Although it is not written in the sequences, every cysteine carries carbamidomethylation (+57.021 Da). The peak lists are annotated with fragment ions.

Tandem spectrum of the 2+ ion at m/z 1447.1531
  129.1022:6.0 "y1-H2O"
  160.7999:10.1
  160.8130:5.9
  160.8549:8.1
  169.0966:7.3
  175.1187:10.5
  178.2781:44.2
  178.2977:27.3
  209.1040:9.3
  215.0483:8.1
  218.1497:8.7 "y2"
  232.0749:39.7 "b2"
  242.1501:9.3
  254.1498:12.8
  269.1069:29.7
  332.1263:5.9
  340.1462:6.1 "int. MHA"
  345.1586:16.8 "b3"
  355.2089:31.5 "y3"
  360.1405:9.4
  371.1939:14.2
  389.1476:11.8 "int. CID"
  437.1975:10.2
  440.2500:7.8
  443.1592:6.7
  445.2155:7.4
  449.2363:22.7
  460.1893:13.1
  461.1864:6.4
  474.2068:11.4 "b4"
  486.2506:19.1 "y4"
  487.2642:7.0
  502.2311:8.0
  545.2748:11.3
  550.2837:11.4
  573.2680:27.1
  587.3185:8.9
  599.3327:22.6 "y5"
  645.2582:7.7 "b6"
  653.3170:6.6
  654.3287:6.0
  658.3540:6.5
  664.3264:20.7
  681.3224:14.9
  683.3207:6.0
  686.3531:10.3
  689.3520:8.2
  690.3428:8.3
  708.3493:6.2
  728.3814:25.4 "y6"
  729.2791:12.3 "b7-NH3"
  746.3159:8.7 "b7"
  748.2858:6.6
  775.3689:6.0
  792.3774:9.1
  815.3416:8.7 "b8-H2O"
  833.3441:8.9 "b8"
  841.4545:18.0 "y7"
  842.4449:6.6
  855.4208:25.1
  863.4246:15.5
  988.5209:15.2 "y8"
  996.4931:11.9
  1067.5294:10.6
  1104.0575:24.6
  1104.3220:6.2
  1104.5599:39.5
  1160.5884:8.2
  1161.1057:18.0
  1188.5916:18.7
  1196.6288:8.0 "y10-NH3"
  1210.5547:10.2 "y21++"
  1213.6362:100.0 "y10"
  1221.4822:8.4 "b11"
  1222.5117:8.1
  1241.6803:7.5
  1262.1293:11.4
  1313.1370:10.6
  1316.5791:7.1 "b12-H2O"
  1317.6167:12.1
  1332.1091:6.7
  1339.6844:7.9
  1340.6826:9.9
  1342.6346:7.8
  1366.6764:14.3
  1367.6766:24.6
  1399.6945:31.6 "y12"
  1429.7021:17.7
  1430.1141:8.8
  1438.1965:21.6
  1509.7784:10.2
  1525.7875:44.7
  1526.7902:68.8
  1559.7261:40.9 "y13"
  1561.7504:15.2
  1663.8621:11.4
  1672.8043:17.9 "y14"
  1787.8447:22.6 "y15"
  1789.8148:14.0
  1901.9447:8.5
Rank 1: ACIENGTSCIDICGEPQFLELMHAK (confidence 99%)
Formula: C121H193N33O41S4
Calculated monoisotopic mass: 2892.2915 Da
Error: +0.1 ppm
Matched intensity: 34%
Backbone bonds with an ion: 18 of 24
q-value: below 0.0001
Probably mixed in: IQEMALPMMLAHPPQNLIAQSQSGTGK (2+), giving b2 242.1501, b3 371.1939, y5 449.2363, b4 502.2311, b5 573.2680, y7 664.3264, b6 686.3531, y9 863.4246, y15 1525.7875

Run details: Species sampled: Mus musculus. Proteolysis was carried out with trypsin. Fragment spectra were generated by HCD and measured on LTQ Orbitrap Elite.